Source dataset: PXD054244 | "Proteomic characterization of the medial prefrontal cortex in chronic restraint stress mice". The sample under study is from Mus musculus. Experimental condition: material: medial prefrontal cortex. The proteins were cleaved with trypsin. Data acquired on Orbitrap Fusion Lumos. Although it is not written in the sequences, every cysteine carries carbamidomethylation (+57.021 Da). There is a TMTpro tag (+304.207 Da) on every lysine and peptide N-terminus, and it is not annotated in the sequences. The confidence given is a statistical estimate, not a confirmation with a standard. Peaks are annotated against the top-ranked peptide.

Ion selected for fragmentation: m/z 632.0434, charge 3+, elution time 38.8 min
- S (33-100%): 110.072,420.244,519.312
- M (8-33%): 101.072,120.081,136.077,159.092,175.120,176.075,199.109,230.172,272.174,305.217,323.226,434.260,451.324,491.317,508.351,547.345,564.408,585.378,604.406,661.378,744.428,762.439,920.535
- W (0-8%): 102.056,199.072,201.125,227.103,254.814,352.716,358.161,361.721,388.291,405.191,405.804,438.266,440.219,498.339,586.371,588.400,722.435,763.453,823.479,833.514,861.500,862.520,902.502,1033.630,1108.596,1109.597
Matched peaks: y1 175.12, y2 272.17, y4 498.34, y5 585.38, y6 722.44, y6++ 361.72, y7 823.48, y8 920.54, y9 1033.63, b1 434.26, b2 547.35, b3 661.38, b4 762.44, b5 861.50, y6-H2O++ 352.72, b4-H2O 744.43, a5 833.51, imm. E 102.06, imm. H 110.07, whole tag 305.22
Top hit: EINTVLPTHSIIPR [99%]
Mods: only the fixed ones | Monoisotopic mass: 1893.1008 Da | Mass error: +4.0 ppm | Share of listed intensity explained: 35% | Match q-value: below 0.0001 | Protein's organism: Mus musculus | Stretches of unproven order: none